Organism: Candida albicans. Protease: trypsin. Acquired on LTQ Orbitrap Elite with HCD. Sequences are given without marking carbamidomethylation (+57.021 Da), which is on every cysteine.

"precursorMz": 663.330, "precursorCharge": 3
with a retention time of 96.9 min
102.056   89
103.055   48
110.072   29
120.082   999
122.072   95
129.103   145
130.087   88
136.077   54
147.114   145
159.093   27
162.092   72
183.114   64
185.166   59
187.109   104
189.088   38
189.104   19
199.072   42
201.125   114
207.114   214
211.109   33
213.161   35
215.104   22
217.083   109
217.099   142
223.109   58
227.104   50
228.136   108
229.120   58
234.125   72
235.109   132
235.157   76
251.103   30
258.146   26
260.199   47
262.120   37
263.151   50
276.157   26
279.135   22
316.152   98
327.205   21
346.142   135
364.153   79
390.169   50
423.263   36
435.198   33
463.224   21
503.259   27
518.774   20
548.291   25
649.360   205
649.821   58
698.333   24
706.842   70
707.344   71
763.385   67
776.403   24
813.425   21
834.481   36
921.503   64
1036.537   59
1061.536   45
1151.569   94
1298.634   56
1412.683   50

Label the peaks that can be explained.
  102.056 immonium E
  120.082 immonium F
  129.103 y1-18
  130.087 y1-17
  136.077 immonium Y
  147.114 y1
  185.166 internal VL-28
  189.088 internal SE-28
  199.072 internal SE-18
  201.125 internal EV-28
  207.114 a2
  211.109 internal EV-18
  213.161 internal VL
  217.083 internal SE
  217.099 b2-18
  227.104 internal PE
  228.136 internal LN
  229.120 internal EV
  234.125 internal NF-28
  235.109 b2
  260.199 y2
  262.120 internal NF
  316.152 internal SEV
  327.205 internal VLN
  346.142 b3-18
  364.153 b3
  390.169 internal PEY
  423.263 y3
  463.224 b4
  518.774 y9(2+)
  649.360 y5
  649.821 y11(2+)
  698.333 y12-17(2+)
  706.842 y12(2+)
  707.344 y12(2+) M+1
  763.385 y13(2+)
  834.481 y7
  921.503 y8
  1036.537 y9
  1151.569 y10
  1298.634 y11
  1412.683 y12

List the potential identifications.
FSEVLNFDDSGKPEYLK
Confidence in the match: 99%

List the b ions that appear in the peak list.
b2, b3 and b4.

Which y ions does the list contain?
y1, y2, y3, y5, y7, y8, y9, y10, y11, y12 and y13.